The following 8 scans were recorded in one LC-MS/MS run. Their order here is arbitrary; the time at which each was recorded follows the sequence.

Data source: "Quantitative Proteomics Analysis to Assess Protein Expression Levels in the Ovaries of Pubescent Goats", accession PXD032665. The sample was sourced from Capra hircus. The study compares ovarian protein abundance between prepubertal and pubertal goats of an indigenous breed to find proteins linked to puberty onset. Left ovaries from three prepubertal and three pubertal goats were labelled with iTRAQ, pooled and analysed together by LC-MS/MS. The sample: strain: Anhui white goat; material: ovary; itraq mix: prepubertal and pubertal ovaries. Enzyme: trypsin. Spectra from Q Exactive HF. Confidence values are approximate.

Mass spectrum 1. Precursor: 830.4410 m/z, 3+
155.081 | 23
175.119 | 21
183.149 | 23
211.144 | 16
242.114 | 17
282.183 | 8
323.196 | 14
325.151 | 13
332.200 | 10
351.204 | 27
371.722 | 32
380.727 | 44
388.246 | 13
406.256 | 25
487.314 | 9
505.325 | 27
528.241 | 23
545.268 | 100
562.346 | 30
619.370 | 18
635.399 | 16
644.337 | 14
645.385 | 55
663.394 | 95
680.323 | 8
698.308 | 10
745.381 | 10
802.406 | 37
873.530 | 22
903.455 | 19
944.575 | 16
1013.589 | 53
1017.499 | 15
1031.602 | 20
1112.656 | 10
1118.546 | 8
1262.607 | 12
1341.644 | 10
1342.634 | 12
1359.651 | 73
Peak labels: y1 +R 175.119 | y5 545.268 | y6 +V 644.337 | y7 +T 745.381 | y8 +G 802.406 | y9 +T 903.455 | y10 +N 1017.499 | y11 +T 1118.546 | y13 +GS 1262.607 | y14 +P 1359.651 | y14 2+ 680.323 | b1 +[iTRAQ8plex]-T 406.256 | b2 +V 505.325 | b3 +G 562.346 | b4 +T 663.394 | b6 +PL 873.530 | b7 +A 944.575 | b8 +S 1031.602 | y5-NH3 528.241 | y14-H2O 1341.644 | y14-NH3 1342.634 | b2-H2O 487.314 | b4-H2O 645.385 | b8-H2O 1013.589 | b9-H2O 1112.656 | a4 635.399 | internal PG 155.081 | internal PL-CO 183.149 | internal PL 211.144 | internal PGS 242.114 | internal PLA 282.183
Leading candidate: [iTRAQ8plex]-TVGTPLASVPGSTNTGTVPGSER
Posterior probability: 99%
Not ruled out: none
Recorded at 39.5 min

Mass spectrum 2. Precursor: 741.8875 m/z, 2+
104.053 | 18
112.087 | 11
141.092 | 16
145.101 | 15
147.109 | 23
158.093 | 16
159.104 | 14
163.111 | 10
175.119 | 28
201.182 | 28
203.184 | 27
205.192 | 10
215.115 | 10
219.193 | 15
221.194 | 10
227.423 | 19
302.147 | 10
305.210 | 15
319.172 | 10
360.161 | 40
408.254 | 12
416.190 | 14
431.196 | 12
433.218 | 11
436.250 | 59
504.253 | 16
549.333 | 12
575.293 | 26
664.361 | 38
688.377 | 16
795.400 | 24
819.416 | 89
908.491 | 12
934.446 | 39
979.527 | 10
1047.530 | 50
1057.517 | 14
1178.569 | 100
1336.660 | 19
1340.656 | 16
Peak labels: y1 +R 175.119 | y3 +SG 319.172 | y4 +N 433.218 | y5 +A 504.253 | y6 +A 575.293 | y7 +L 688.377 | y8 +M 819.416 | y9 +D 934.446 | y10 +I 1047.530 | b1 +[iTRAQ8plex]-M 436.250 | b2 +I 549.333 | b3 +D 664.361 | b4 +M 795.400 | b5 +L 908.491 | b6 +A 979.527 | y1-NH3 158.093 | y2-NH3 215.115 | y3-NH3 302.147 | y4-NH3 416.190 | a1 408.254 | internal IDM 360.161 | internal DMLA 431.196 | immonium M 104.053 | immonium R-NH3 112.087
Leading candidate: [iTRAQ8plex]-MIDMLAANSGR
Posterior probability: 99%
Not ruled out: none
Recorded at 47.8 min

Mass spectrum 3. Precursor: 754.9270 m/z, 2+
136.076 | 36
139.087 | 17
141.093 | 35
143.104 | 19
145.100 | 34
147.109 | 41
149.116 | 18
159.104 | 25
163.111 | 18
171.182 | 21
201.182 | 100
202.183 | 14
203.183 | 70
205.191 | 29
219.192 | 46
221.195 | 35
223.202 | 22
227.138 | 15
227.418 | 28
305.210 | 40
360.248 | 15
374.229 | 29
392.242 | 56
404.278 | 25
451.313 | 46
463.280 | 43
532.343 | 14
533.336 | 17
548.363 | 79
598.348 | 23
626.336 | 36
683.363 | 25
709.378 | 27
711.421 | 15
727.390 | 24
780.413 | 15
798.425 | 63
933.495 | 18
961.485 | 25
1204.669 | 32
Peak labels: y1 +K[iTRAQ8plex] 451.313 | y2 +P 548.363 | y3 +Y 711.421 | b1 +[iTRAQ8plex]-S 392.242 | b2 +A 463.280 | b3 +Y 626.336 | b4 +T 727.390 | b5 +A 798.425 | b6 +Y 961.485 | b4-H2O 709.378 | b5-H2O 780.413 | a3 598.348 | a6 933.495 | immonium Y 136.076 | intact tag 305.210
Leading candidate: [iTRAQ8plex]-SAYTAYPK[iTRAQ8plex]
Posterior probability: 99%
Not ruled out: none
Recorded at 29.8 min

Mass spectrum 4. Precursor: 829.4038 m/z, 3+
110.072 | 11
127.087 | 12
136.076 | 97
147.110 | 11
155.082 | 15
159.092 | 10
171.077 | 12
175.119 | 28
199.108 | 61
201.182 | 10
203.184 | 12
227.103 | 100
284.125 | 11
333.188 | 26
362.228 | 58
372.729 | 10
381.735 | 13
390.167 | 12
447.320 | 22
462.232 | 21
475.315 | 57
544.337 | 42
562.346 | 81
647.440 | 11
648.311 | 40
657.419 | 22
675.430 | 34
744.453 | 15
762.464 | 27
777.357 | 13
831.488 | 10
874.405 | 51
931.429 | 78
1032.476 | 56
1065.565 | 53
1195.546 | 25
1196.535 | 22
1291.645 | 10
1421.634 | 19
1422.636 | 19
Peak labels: y1 +R 175.119 | y3 +SA 333.188 | y4 +E 462.232 | y5 +W 648.311 | y6 +E 777.357 | y7 +P 874.405 | y8 +G 931.429 | y9 +T 1032.476 | y10 +Y 1195.546 | y12 +PE 1421.634 | b1 +[iTRAQ8plex]-G 362.228 | b2 +I 475.315 | b3 +S 562.346 | b4 +I 675.430 | b5 +S 762.464 | b8 +STD 1065.565 | b10 +PE 1291.645 | b3-H2O 544.337 | b4-H2O 657.419 | b5-H2O 744.453 | b6-H2O 831.488 | a2 447.320 | a4 647.440 | internal GP-CO 127.087 | internal GP 155.082 | internal PE-CO 199.108 | internal PE 227.103 | internal GPE 284.125 | internal PEY 390.167 | immonium Y 136.076 | immonium W 159.092 | y12 isotope 1422.636
Leading candidate: [iTRAQ8plex]-GISISSTDPEYTGPEWESAR
Posterior probability: 99%
Not ruled out: none
Recorded at 43.4 min

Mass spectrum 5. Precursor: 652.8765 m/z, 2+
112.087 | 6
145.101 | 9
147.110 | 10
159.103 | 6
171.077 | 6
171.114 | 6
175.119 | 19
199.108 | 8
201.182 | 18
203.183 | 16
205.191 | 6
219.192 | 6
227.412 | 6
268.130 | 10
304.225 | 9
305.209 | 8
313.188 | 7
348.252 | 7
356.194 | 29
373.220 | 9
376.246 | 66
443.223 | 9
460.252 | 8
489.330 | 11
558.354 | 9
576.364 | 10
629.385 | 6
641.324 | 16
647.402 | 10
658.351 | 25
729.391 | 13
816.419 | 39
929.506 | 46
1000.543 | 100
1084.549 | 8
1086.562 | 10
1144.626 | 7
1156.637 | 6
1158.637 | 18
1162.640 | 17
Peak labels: y1 +R 175.119 | y3 +PT 373.220 | y4 +S 460.252 | y6 +PT 658.351 | y7 +A 729.391 | y8 +S 816.419 | y9 +I 929.506 | b1 +[iTRAQ8plex]-A 376.246 | b2 +I 489.330 | b3 +S 576.364 | b4 +A 647.402 | y3-NH3 356.194 | y4-NH3 443.223 | y6-NH3 641.324 | b3-H2O 558.354 | b4-H2O 629.385 | a1 348.252 | internal PT-CO 171.114 | internal PT 199.108 | immonium R-NH3 112.087
Leading candidate: [iTRAQ8plex]-AISAPTSPTR
Posterior probability: 99%
Not ruled out: none
Recorded at 27.2 min

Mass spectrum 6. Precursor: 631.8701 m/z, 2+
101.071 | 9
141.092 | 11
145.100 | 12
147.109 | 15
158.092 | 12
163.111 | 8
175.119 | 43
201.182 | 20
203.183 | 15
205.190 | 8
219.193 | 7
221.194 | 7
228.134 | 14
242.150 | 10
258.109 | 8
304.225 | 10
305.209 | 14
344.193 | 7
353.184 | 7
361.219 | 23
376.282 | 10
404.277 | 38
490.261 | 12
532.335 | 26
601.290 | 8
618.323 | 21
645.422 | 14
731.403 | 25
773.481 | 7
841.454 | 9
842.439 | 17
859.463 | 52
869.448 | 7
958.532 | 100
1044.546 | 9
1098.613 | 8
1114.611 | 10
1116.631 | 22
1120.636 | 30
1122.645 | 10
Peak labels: y1 +R 175.119 | y3 +SV 361.219 | y4 +E 490.261 | y5 +Q 618.323 | y6 +I 731.403 | y7 +Q 859.463 | b1 +[iTRAQ8plex]-V 404.277 | b2 +Q 532.335 | b3 +I 645.422 | b4 +Q 773.481 | y1-NH3 158.092 | y3-NH3 344.193 | y5-NH3 601.290 | y7-H2O 841.454 | y7-NH3 842.439 | a1 376.282 | internal QI 242.150 | internal QE 258.109 | immonium Q 101.071
Leading candidate: [iTRAQ8plex]-VQIQESVR
Posterior probability: 99%
Not ruled out: none
Recorded at 30.1 min

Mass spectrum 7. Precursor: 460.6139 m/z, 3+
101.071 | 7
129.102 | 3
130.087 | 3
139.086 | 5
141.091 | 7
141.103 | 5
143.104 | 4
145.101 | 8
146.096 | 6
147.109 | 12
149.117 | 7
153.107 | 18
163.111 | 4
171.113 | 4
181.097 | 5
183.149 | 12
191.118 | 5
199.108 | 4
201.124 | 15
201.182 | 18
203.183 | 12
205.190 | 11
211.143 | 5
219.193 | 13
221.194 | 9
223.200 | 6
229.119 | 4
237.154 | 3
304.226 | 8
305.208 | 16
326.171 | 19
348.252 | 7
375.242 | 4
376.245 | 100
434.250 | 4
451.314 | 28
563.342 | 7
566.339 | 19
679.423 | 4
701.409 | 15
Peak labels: y1 +K[iTRAQ8plex] 451.314 | y2 +D 566.339 | y3 +L 679.423 | b1 +[iTRAQ8plex]-A 376.245 | b4 +PLD 701.409 | a1 348.252 | intact tag 305.208
Leading candidate: [iTRAQ8plex]-APLDLDK[iTRAQ8plex]
Posterior probability: 95%
Not ruled out: none
Recorded at 36.3 min

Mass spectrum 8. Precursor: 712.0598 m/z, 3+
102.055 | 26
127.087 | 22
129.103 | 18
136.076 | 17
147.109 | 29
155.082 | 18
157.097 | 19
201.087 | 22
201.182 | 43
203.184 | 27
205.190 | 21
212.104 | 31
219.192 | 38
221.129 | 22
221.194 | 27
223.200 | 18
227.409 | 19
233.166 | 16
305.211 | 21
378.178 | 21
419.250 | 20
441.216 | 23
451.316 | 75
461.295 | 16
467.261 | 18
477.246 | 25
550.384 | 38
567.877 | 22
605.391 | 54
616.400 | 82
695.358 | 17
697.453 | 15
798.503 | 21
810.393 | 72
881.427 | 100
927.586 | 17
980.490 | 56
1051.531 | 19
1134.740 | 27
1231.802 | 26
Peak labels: y1 +K[iTRAQ8plex] 451.316 | y2 +V 550.384 | y3 +F 697.453 | y4 +T 798.503 | b1 +[iTRAQ8plex]-N 419.250 | b3 +FE 695.358 | b4 +D 810.393 | b5 +A 881.427 | b6 +V 980.490 | b7 +A 1051.531 | immonium E 102.055 | intact tag 305.211
Leading candidate: [iTRAQ8plex]-NFEDAVAEGVTFVK[iTRAQ8plex]
Posterior probability: 99%
Not ruled out: none
Recorded at 51.8 min